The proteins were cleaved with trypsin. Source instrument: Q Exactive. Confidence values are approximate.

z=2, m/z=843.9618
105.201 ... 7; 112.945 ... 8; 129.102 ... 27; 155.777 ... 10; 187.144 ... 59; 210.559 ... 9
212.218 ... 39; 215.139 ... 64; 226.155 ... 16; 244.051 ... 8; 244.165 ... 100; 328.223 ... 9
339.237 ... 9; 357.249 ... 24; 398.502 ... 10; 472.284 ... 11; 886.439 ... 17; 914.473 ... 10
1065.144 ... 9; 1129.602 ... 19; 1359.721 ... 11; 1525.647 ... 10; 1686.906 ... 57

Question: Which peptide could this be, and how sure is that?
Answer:
#1 TLLTESKEEAIDLPK, probability 0.99

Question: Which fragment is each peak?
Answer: y(1)-H2O at 129.102; a(2) at 187.144; b(2) at 215.139; y(2)-H2O at 226.155; y(2) at 244.165; b(3) at 328.223; y(3)-H2O at 339.237; y(3) at 357.249; y(4) at 472.284; y(8) at 914.473; y(10) at 1129.602; y(12) at 1359.721; prec at 1686.906